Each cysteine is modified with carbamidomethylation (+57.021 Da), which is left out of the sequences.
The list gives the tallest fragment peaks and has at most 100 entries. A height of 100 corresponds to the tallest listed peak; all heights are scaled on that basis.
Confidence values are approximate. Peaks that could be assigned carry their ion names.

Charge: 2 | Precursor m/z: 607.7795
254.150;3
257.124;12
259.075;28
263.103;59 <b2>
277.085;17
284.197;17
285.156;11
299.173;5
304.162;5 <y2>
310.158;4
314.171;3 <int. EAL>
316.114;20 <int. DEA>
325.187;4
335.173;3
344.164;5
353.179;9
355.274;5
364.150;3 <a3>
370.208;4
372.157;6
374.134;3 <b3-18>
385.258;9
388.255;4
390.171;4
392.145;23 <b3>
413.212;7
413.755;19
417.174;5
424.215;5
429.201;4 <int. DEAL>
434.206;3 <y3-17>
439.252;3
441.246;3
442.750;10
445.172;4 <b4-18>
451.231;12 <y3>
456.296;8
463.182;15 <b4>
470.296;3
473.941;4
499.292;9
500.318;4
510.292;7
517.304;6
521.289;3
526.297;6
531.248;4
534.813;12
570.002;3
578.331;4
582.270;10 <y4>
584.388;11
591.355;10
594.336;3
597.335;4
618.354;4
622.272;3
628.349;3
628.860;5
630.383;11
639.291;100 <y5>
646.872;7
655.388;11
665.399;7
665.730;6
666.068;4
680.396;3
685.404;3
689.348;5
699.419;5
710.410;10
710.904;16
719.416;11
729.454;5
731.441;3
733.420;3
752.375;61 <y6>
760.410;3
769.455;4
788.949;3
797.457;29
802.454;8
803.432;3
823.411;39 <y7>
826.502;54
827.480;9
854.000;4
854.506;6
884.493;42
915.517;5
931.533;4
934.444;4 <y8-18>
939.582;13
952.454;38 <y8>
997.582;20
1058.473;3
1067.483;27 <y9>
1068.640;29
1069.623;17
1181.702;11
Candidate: FDEALGMFER - 0.99
Modified residues: none | Theoretical neutral mass: 1213.5438 Da | Mass error: +0.6 ppm | Intensity explained: 38% | Cleavages seen: 8 of 9 | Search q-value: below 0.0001
Further peaks fit a co-eluting peptide: ILGVQQIAIGGADKAPLR/3 at m/z 607.36, with b3 284.197 | y3 385.258 | y4 456.296 | y5 584.388 | y6 699.419 | y9 884.493 | y10 997.582 | y12 1181.702

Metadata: The origin of the sample is Myxococcus xanthus. Recorded for this sample: material: cells; treatment: biotin 100 µM and cephalexin 35 µg/ml; time: 4 h; medium: 1% CTT liquid medium; extract: streptavidin enrichment of biotinylated proteins, on-bead tryptic digest. The sample was digested using trypsin. Instrument: Orbitrap Exploris 480, HCD.